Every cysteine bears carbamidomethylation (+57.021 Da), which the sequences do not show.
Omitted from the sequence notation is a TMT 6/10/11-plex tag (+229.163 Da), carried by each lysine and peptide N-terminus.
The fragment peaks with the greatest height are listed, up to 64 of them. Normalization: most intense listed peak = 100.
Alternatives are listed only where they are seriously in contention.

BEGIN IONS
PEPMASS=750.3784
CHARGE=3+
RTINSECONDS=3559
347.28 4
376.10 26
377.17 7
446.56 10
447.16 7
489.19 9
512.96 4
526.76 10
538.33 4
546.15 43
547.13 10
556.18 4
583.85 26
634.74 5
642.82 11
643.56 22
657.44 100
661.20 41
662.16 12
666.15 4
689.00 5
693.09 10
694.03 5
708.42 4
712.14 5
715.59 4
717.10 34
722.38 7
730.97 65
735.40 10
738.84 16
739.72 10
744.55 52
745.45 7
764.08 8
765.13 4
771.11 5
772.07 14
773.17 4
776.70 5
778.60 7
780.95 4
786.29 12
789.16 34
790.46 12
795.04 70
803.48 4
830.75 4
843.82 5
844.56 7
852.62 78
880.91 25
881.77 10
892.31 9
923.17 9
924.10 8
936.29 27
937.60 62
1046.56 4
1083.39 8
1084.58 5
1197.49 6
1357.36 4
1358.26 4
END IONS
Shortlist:
  YYHAQCNFFQDGLK: 99%
Mods: only the fixed ones | Calculated mass: 2248.1141 Da | Error: -0.3 ppm | Intensity explained: 75% | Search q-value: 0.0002 | Observed mass: 2248.113 Da | Residues the ladder does not order: Y1-Y2
Explained peaks: y1 376.10 | y1 13C 377.17 | b5²⁺ 446.56 | y2 489.19 | b6²⁺ 526.76 | y3 546.15 | y3 13C 547.13 | b2 556.18 | b7²⁺ 583.85 | b8²⁺ 657.44 | y4 661.20 | y4 13C 662.16 | b3 693.09 | b3 13C 694.03 | b9²⁺ 730.97 | precursor-H2O³⁺ 744.55 | b4 764.08 | b4 13C 765.13 | y11²⁺ 778.60 | b10-NH3²⁺ or b10-H2O²⁺ 786.29 | y5 789.16 | b10²⁺ 795.04 | b11²⁺ 852.62 | b12²⁺ 880.91 | b5 892.31 | y6 936.29 | b13²⁺ 937.60 | y7 1083.39 | y7 13C 1084.58 | y8 1197.49 | y9 1357.36 | y9 13C 1358.26

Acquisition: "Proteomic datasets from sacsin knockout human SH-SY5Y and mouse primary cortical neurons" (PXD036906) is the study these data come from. The biological source of the sample is Mus musculus. Enzyme used for proteolysis: trypsin. Ions fragmented via CID. Fragment m/z values are accurate only to about 0.5.